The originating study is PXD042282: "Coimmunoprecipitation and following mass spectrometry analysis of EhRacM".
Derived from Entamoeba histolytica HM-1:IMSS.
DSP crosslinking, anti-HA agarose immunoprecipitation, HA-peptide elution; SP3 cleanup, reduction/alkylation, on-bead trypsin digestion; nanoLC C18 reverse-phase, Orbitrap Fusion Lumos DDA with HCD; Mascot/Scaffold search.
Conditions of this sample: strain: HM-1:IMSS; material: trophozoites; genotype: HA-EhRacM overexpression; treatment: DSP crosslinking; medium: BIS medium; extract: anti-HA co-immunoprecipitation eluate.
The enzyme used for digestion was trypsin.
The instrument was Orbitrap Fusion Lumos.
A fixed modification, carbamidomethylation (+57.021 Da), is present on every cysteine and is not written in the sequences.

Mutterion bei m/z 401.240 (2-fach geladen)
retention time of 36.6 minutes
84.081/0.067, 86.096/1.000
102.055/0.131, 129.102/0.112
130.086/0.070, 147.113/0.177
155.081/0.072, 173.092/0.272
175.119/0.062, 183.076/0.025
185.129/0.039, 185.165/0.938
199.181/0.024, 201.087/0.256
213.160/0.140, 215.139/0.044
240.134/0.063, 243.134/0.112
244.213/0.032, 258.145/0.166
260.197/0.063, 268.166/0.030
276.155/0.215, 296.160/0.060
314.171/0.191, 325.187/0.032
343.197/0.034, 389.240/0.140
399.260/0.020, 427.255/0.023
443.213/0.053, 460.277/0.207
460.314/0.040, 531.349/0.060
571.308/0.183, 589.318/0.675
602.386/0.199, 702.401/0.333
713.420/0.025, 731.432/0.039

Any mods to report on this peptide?
No, nothing to report.

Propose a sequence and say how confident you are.
VIEALEK
Estimated confidence: very strong

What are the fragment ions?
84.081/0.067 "imm(K-NH3)", 86.096/1.000 "imm(L/I)"
102.055/0.131 "imm(E)", 129.102/0.112 "y1-H2O"
130.086/0.070 "y1-NH3", 147.113/0.177 "y1"
155.081/0.072 "none", 173.092/0.272 "none"
175.119/0.062 "none", 183.076/0.025 "none"
185.129/0.039 "AL internal", 185.165/0.938 "a2"
199.181/0.024 "none", 201.087/0.256 "none"
213.160/0.140 "b2", 215.139/0.044 "IE-CO internal"
240.134/0.063 "none", 243.134/0.112 "IE internal"
244.213/0.032 "none", 258.145/0.166 "y2-H2O"
260.197/0.063 "none", 268.166/0.030 "none"
276.155/0.215 "y2", 296.160/0.060 "IEA-H2O internal"
314.171/0.191 "IEA internal", 325.187/0.032 "none"
343.197/0.034 "none", 389.240/0.140 "y3"
399.260/0.020 "none", 427.255/0.023 "IEAL internal"
443.213/0.053 "EALE internal", 460.277/0.207 "y4"
460.314/0.040 "none", 531.349/0.060 "none"
571.308/0.183 "y5-H2O", 589.318/0.675 "y5"
602.386/0.199 "none", 702.401/0.333 "y6"
713.420/0.025 "none", 731.432/0.039 "none"
Probably mixed in: AEAASILK/2 at m/z 401.74, with b2 201.09, y2 260.20, y4 460.31, y5 531.35, y6 602.39, y7 731.43